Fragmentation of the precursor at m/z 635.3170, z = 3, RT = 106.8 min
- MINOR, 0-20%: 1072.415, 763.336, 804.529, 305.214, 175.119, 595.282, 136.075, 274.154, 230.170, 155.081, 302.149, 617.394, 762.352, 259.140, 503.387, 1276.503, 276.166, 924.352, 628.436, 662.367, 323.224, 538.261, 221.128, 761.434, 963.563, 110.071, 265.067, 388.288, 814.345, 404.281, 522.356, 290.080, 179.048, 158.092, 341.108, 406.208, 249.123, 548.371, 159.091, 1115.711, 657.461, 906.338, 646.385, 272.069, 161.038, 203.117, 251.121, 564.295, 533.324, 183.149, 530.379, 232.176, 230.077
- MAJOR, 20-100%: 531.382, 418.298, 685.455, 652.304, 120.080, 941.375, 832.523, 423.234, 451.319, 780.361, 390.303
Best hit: (+304.21)-IIPGFMC(+57.02)Q(+0.98)GGDFTR (confidence 99%)
Modifications: a TMTpro tag on the N-terminus, carbamidomethylation on C7 and deamidation on Q8; Matched intensity: 79%; Bond coverage: 12 of 13; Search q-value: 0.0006; Protein's organism: Mus musculus; Measured neutral mass: 1902.929 Da; Stretches of unproven order: C7-Q8
Peak annotations: immonium F (120.080) | int PG (155.081) | y1-NH3 (158.092) | y1 (175.119) | y3-H2O^2 (203.117) | int FT-CO (221.128) | int GGD (230.077) | int FT (249.123) | y2-NH3 (259.140) | y2 (276.166) | int C(+57.02)Q(+0.98) (290.080) | int PGF (302.149) | tag ion (305.214) | a1 (390.303) | y3-NH3 (406.208) | b1 (418.298) | y3 (423.234) | a2 (503.387) | b2 (531.382) | y4 (538.261) | y5 (595.282) | b3 (628.436) | y6 (652.304) | a4 (657.461) | b4 (685.455) | y7-H2O (763.336) | a5 (804.529) | b5 (832.523) | y8-NH3 (924.352) | y8 (941.375) | b6 (963.563) | y9 (1072.415) | y11 (1276.503)

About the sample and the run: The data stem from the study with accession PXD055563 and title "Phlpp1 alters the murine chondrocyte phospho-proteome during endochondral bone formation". The sample is from Mus musculus. Conditions of this sample: material: chondrocytes; extract: total protein (unenriched); fraction: 01. The digest was prepared with trypsin. Spectra from Orbitrap Fusion Lumos.